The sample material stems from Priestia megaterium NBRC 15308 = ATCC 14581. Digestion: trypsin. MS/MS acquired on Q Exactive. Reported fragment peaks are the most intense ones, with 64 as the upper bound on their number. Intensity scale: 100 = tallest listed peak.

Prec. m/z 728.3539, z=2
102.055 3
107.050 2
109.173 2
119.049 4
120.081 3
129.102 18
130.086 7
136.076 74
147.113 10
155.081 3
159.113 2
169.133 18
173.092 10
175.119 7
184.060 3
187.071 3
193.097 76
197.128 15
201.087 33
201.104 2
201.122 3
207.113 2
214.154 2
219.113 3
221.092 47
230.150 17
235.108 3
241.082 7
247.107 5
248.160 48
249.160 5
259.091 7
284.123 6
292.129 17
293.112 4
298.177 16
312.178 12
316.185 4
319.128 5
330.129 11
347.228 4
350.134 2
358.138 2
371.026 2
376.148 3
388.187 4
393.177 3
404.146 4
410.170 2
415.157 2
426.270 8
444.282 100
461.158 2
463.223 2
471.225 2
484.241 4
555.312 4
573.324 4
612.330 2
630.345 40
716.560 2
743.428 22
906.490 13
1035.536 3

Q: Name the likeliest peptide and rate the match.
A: {"GYAEEYLGEPVTK": "99%"}

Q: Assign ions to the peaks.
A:
ion	m/z
imm E	102.06
y1-18	129.10
y1-17	130.09
imm Y	136.08
y1	147.11
int PV-28	169.13
int AE-28	173.09
int GE	187.07
a2	193.10
int PV	197.13
int AE	201.09
int VT	201.12
int YA-28	207.11
b2	221.09
y2-18	230.15
int YA	235.11
int EE-18	241.08
y2	248.16
int EE	259.09
int GEP	284.12
b3	292.13
int EY	293.11
int PVT	298.18
int AEE	330.13
y3	347.23
y4-18	426.27
y4	444.28
y5-18	555.31
y5	573.32
y6-18	612.33
y6	630.35
y7	743.43
y8	906.49
y9	1035.54

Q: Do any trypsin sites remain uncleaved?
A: No missed sites.

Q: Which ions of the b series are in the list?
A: b2 and b3.

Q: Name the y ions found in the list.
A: y1, y2, y3, y4, y5, y6, y7, y8 and y9.

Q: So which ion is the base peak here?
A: Ion y4 is the peak at m/z 444.282: the last 4 residues (PVTK), charge 1+.